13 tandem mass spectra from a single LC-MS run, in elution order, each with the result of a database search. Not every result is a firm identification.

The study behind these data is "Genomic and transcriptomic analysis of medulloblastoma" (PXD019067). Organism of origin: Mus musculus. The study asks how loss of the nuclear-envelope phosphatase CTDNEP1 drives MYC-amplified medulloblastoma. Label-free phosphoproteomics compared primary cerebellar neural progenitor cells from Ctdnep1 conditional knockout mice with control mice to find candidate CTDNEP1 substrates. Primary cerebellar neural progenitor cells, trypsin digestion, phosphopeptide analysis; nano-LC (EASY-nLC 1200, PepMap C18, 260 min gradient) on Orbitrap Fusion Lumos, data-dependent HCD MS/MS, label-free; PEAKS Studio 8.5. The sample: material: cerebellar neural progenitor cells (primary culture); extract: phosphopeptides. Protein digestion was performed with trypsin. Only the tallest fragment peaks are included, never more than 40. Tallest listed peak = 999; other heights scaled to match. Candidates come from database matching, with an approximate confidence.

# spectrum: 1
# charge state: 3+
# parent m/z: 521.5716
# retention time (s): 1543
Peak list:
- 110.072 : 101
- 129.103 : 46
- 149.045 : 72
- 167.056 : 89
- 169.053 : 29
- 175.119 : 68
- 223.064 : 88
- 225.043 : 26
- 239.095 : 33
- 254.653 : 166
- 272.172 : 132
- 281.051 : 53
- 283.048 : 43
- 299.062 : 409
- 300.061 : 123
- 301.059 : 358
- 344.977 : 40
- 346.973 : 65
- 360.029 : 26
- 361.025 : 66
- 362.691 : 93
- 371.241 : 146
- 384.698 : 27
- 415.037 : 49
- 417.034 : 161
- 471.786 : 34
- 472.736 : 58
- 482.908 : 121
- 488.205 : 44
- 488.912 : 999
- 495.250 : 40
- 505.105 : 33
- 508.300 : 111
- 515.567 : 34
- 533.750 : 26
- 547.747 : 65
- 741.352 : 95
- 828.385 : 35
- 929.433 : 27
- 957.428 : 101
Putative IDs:
1. GTLRES[Phospho]DSEHVPR	medium, 80%
2. GT[Phospho]LRESDSEHVPR	very low, 15%
Peak annotations, taking the likeliest candidate: 110.072: immonium H | 175.119: y1 | 254.653: y4++ | 272.172: y2 | 362.691: y6++ | 371.241: y3 | 488.912: parent-H3PO4+++ | 508.300: y4 | 515.567: parent-H2O+++ | 547.747: b10-H3PO4++ | 741.352: b7-H3PO4 | 828.385: b8-H3PO4 | 957.428: b9-H3PO4

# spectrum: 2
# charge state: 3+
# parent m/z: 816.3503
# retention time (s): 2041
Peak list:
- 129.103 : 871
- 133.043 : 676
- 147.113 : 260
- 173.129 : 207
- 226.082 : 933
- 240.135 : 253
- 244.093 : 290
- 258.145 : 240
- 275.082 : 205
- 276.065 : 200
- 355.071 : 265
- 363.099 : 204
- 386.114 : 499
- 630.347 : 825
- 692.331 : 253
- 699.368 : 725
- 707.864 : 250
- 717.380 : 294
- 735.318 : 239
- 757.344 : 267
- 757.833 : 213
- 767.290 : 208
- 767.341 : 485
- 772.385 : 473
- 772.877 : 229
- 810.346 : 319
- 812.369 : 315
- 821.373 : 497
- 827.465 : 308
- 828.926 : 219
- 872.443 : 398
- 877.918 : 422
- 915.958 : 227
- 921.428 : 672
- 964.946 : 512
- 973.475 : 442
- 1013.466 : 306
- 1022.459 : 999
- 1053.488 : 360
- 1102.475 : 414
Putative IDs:
1. ENC[Carbamidomethyl]N[Deamidated]SSIEENS[Phospho]GTVKSPEKEK	fairly high, 90%
Modified residues: carbamidomethylation on C3, deamidation on N4 and phosphorylation on S11
Calculated mass: 2446.0207 Da
Mass error: +3.4 ppm
Residues whose order the peaks leave open: E1-N2, N10-K15, P17-E20
Peak annotations: 129.103: y1-H2O | 133.043: immonium C(cam) | 147.113: y1 | 226.082: b2-H2O | 244.093: b2 | 258.145: y2-H2O | 275.082: int. NC[Carbamidomethyl] | 276.065: int. C[Carbamidomethyl]N[Deamidated] | 363.099: int. C[Carbamidomethyl]N[Deamidated]S | 386.114: b3-H2O | 630.347: y5 | 692.331: y12++ | 699.368: y6-H2O | 707.864: y13-H3PO4++ | 717.380: y6 | 735.318: y19+++ | 772.385: y14-H3PO4++ | 810.346: parent-H2O+++ | 812.369: y14-H2O++ | 821.373: y14++ | 827.465: y7-H2O | 828.926: y15-H3PO4++ | 872.443: y16-H3PO4++ | 877.918: y15++ | 915.958: y17-H3PO4++ | 921.428: y16++ | 964.946: y17++ | 973.475: y18-H3PO4++ | 1022.459: y18++ | 1053.488: y19-H3PO4++ | 1102.475: y19++

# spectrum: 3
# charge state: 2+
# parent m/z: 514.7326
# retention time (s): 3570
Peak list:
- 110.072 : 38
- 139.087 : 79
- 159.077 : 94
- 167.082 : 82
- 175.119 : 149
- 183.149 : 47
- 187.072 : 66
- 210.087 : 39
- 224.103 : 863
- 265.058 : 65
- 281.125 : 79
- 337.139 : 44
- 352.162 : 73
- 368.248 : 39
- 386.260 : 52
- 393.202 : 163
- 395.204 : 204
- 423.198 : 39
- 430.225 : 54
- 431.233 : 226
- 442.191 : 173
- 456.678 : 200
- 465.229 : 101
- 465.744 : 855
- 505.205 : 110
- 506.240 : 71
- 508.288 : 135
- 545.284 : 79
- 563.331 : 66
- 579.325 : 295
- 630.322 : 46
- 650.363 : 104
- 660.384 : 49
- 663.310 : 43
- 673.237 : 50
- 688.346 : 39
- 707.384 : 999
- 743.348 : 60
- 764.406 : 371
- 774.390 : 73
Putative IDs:
1. S[Phospho]PGGAALGYR	high, 99%
Modified residues: phosphorylation on S1
Calculated mass: 1027.4488 Da
Mass error: +1.8 ppm
Residues whose order the peaks leave open: G8-Y9
Peak annotations: 167.082: b2-H3PO4 | 175.119: y1 | 224.103: b3-H3PO4 | 265.058: b2 | 281.125: b4-H3PO4 | 352.162: b5-H3PO4 | 395.204: y3 | 423.198: b6-H3PO4 | 431.233: y9++ | 465.744: parent-H3PO4++ | 508.288: y4 | 579.325: y5 | 650.363: y6 | 707.384: y7 | 764.406: y8

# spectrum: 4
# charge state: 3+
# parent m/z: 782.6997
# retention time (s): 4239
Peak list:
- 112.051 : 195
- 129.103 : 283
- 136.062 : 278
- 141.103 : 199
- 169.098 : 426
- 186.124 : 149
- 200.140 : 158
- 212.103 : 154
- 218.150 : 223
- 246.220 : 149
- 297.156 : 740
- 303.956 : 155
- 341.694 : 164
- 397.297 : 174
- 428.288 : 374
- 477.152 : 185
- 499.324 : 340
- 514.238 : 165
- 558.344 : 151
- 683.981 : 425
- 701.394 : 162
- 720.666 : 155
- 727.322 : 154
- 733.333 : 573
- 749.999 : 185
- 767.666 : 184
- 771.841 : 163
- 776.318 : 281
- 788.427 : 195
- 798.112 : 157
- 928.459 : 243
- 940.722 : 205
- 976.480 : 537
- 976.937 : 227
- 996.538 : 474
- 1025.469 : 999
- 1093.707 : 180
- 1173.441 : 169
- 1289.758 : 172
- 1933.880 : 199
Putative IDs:
1. PAQPPNAGESPHS[Phospho]PGVEDAPIAK	low, 50%
2. PAQPPNAGES[Phospho]PHSPGVEDAPIAK	very low, 35%
Peak annotations, taking the likeliest candidate: 129.103: y1-H2O | 141.103: a2 | 169.098: b2 | 200.140: y2-H2O | 212.103: int. PN | 218.150: y2 | 297.156: b3 | 428.288: y4 | 499.324: y5 | 683.981: y20+++ | 976.480: y20-H3PO4++ | 976.937: y19++ | 996.538: y10 | 1025.469: y20++

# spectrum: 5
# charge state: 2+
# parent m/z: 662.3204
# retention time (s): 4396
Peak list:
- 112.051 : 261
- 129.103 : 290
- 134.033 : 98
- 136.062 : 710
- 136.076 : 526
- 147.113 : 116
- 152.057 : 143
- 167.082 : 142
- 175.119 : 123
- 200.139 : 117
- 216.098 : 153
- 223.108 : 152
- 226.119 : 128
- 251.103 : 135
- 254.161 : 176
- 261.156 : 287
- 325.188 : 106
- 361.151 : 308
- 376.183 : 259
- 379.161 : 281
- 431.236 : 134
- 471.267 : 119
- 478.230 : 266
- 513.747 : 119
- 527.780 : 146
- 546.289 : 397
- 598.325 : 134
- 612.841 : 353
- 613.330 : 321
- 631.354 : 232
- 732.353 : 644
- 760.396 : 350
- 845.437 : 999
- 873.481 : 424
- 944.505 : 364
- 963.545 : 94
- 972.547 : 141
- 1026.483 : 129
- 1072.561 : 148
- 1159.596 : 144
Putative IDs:
1. SS[Phospho]PVLETVQQR	low, 55%
2. S[Phospho]SPVLETVQQR	low, 45%
Peak annotations, taking the likeliest candidate: 175.119: y1 | 431.236: y3 | 613.330: parent-H3PO4++ | 631.354: y5 | 760.396: y6 | 873.481: y7 | 972.547: y8

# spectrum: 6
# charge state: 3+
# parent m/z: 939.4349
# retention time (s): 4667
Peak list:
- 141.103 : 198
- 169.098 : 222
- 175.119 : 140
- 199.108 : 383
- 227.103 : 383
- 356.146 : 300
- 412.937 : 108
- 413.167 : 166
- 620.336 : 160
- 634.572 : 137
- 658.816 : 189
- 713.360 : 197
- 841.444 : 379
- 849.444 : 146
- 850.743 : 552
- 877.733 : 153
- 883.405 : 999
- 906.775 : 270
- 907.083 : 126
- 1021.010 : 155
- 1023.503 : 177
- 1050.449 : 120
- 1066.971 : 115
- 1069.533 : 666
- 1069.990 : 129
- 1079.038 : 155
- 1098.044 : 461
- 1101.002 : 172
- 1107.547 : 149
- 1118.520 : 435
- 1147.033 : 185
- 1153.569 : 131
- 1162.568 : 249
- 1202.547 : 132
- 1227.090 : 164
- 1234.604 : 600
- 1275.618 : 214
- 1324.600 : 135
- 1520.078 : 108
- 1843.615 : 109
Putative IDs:
1. PAPEEGPPELNRQS[Phospho]PNSSSAATSVASR	fairly high, 90%
Modified residues: phosphorylation on S14
Calculated mass: 2815.2774 Da
Mass error: +1.9 ppm
Residues whose order the peaks leave open: P3-E5, P8-S14, P15-N16, S19-A21, T22-S26
Peak annotations: 141.103: a2 | 169.098: b2 | 175.119: y1 | 199.108: int. PE-CO | 227.103: int. PE | 356.146: int. PEE | 413.167: int. PEEG | 620.336: y6 | 849.444: y9 | 883.405: y25+++ | 906.775: parent-H3PO4+++ | 907.083: y26+++ | 1021.010: y20-H3PO4++ | 1023.503: y11 | 1069.533: y21-H3PO4++ | 1069.990: y20++ | 1098.044: y22-H3PO4++ | 1118.520: y21++ | 1147.033: y22++ | 1162.568: y23-H3PO4++ | 1202.547: y23-H2O++ | 1227.090: y24-H3PO4++ | 1234.604: y13 | 1275.618: y25-H3PO4++ | 1324.600: y25++

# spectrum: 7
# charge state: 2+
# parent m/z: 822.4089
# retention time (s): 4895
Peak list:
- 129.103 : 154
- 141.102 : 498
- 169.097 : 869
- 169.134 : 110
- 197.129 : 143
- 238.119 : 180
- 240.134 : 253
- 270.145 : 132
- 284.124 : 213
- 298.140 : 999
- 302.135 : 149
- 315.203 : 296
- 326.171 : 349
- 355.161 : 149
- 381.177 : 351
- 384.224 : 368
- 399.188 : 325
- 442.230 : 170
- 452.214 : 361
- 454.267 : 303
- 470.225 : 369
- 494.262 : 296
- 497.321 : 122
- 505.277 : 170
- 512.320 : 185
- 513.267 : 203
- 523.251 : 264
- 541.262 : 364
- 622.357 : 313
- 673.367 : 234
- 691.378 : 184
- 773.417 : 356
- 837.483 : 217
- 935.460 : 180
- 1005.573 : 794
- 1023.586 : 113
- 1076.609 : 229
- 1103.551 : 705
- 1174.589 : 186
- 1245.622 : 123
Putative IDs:
1. PAETAAPAPVEKS[Phospho]PAK	high, 99%
Modified residues: phosphorylation on S13
Calculated mass: 1642.7968 Da
Mass error: +3.9 ppm
Residues whose order the peaks leave open: P1-A2, P7-A8, P9-S13, P14-K16
Peak annotations: 129.103: y1-H2O | 141.102: a2 | 169.097: b2 | 169.134: int. PV-CO | 197.129: int. PV | 240.134: int. AAP | 270.145: a3 | 284.124: int. AET-H2O | 298.140: b3 | 302.135: int. AET | 315.203: y3 | 326.171: int. PVE | 381.177: b4-H2O | 384.224: y4-H3PO4 | 399.188: b4 | 442.230: a5 | 452.214: b5-H2O | 454.267: int. PVEK | 470.225: b5 | 494.262: int. PAPVE | 512.320: y5-H3PO4 | 513.267: a6 | 523.251: b6-H2O | 541.262: b6 | 622.357: int. PAPVEK | 773.417: parent-H3PO4++ | 837.483: y8-H3PO4 | 935.460: y8 | 1005.573: y10-H3PO4 | 1076.609: y11-H3PO4 | 1103.551: y10 | 1174.589: y11 | 1245.622: y12

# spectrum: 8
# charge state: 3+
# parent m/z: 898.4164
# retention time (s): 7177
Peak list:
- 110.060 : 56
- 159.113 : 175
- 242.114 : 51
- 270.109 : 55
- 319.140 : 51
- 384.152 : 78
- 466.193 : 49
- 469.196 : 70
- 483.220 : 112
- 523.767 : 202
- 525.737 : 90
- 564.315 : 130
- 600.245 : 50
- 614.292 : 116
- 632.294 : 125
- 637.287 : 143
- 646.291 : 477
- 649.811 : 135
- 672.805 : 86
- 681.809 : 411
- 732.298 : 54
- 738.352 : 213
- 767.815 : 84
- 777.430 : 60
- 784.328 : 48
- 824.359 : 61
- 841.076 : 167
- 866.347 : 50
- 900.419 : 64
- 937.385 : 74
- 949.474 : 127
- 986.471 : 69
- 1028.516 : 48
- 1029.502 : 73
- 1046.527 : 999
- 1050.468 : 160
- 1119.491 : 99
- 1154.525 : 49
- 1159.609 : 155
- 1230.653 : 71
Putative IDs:
1. EERLAPLQQS[Phospho]ATAPALATGC[Carbamidomethyl]SSGSNP	very low, 20%
2. EERLAPLQQSAT[Phospho]APALATGC[Carbamidomethyl]SSGSNP	very low, 15%
3. EERLAPLQQSATAPALATGC[Carbamidomethyl]SSGS[Phospho]NP	very low, 10%
4. EERLAPLQQSATAPALATGC[Carbamidomethyl]S[Phospho]SGSNP	very low, 5%
Peak annotations, taking the likeliest candidate: 738.352: b13++ | 866.347: y9 | 937.385: y10 | 1050.468: y11

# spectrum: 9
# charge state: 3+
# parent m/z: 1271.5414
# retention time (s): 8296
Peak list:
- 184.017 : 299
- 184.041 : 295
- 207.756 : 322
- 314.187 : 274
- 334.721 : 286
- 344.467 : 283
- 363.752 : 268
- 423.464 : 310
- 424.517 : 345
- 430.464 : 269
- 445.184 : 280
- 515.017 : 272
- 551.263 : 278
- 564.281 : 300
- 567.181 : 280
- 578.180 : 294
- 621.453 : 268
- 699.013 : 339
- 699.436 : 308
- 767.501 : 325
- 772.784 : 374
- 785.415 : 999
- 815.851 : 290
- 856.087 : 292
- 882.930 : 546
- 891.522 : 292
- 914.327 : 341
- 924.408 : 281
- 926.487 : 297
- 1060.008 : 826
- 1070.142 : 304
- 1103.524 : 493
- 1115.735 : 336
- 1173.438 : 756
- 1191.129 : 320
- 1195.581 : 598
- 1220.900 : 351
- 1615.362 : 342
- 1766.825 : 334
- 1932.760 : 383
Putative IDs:
1. VADS[Phospho]SSFDEDSSDALSPEQPASHESQGSVPSPLESR isolated at M+1	very low, 15%
2. VADSS[Phospho]SFDEDSSDALSPEQPASHESQGSVPSPLESR isolated at M+1	very low, 15%
3. VADSSS[Phospho]FDEDSSDALSPEQPASHESQGSVPSPLESR isolated at M+1	very low, 15%
4. VADSSSFDEDS[Phospho]SDALSPEQPASHESQGSVPSPLESR isolated at M+1	very low, 10%
Peak annotations, taking the likeliest candidate: 785.415: y7 | 882.930: y17++ | 1060.008: y20++ | 1103.524: y21++ | 1195.581: y23++

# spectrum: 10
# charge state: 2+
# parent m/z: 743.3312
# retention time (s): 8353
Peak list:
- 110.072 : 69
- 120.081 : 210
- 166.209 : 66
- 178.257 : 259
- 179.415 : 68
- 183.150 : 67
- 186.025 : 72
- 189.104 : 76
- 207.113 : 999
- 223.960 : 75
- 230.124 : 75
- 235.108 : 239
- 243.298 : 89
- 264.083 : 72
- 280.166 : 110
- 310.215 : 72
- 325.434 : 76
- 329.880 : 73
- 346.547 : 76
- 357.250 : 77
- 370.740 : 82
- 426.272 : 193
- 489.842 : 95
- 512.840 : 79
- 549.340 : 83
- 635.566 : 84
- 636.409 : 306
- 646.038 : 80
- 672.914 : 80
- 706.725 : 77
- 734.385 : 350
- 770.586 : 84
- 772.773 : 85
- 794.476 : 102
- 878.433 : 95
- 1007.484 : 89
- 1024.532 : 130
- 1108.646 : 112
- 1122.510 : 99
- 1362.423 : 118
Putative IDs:
1. SFEDDSAPLS[Phospho]PLK	high, 99%
Modified residues: phosphorylation on S10
Calculated mass: 1484.6436 Da
Mass error: +2.9 ppm
Residues whose order the peaks leave open: S1-F2, D5-A7, P8-S10, P11-K13
Peak annotations: 120.081: immonium F | 207.113: a2 | 235.108: b2 | 357.250: y3 | 426.272: y4-H3PO4 | 636.409: y6-H3PO4 | 734.385: y6 | 794.476: y8-H3PO4 | 1007.484: y9 | 1024.532: y10-H3PO4 | 1122.510: y10

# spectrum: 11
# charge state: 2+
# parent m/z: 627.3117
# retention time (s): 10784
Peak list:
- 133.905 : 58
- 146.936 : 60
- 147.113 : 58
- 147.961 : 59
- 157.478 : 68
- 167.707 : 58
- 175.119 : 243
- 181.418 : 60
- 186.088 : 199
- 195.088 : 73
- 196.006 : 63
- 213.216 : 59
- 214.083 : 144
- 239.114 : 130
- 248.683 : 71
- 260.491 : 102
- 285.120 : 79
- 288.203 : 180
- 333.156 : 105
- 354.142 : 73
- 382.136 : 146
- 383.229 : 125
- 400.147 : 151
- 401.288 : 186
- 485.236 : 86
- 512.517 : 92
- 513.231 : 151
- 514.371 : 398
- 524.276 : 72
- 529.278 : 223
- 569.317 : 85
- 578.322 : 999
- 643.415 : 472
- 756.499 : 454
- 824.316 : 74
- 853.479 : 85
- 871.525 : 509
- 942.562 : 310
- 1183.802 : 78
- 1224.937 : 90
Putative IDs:
1. GS[Phospho]SADLELLLR	low, 50%
2. GSS[Phospho]ADLELLLR	low, 50%
Peak annotations, taking the likeliest candidate: 175.119: y1 | 214.083: b3-H3PO4 | 285.120: b4-H3PO4 | 288.203: y2 | 400.147: b5-H3PO4 | 401.288: y3 | 513.231: b6-H3PO4 | 514.371: y4 | 578.322: parent-H3PO4++ | 643.415: y5 | 756.499: y6 | 871.525: y7 | 942.562: y8

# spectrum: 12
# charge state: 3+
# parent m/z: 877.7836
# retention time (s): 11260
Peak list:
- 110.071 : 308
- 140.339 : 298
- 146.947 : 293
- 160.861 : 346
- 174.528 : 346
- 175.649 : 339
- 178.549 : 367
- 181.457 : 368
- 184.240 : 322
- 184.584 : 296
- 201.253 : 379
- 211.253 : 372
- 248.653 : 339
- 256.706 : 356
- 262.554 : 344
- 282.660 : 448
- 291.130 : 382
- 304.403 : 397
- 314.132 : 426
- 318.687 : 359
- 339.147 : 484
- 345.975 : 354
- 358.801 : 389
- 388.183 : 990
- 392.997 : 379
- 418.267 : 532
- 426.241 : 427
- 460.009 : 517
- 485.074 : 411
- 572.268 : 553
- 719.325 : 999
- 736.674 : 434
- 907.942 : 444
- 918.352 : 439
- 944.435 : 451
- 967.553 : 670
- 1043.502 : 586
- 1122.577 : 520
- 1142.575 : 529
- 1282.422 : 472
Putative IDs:
1. RAS[Phospho]AGPVPGAVVIAEGLHPSLPSPTGN	fairly high, 90%
Modified residues: phosphorylation on S3
Calculated mass: 2630.3218 Da
Mass error: +2.7 ppm
Residues whose order the peaks leave open: R1-V7, P8-A10, I13-L21, P22-S23, T25-N27
Peak annotations: 110.071: immonium H | 291.130: y3 | 388.183: y4 | 572.268: y6 | 719.325: b7 | 944.435: b10 | 1043.502: b11 | 1122.577: b23++ | 1142.575: b12

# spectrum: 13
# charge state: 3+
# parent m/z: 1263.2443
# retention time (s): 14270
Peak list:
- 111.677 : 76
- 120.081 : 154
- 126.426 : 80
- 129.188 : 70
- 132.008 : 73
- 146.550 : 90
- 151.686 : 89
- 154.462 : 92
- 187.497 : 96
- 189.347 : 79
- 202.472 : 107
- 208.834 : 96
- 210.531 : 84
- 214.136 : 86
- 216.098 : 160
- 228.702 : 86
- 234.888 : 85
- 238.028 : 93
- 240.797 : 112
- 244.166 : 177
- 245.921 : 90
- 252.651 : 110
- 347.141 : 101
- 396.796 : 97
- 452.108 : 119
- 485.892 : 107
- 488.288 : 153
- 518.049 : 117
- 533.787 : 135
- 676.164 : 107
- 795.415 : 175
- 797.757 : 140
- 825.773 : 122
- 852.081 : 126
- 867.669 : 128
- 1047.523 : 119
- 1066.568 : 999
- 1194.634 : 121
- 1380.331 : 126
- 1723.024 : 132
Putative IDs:
1. SVNEDDNPPS[Phospho]PIGGDMMDSLISQLQPPQQQPFPK isolated at M+1	very low, 25%
2. S[Phospho]VNEDDNPPSPIGGDMMDSLISQLQPPQQQPFPK isolated at M+1	very low, 15%
3. SVNEDDNPPSPIGGDMMDSLIS[Phospho]QLQPPQQQPFPK isolated at M+1	very low, 15%
4. SVNEDDNPPSPIGGDMMDS[Phospho]LISQLQPPQQQPFPK isolated at M+1	very low, 5%
Peak annotations, taking the likeliest candidate: 120.081: immonium F | 244.166: y2 | 488.288: y4 | 533.787: y9++ | 1066.568: y9 | 1194.634: y10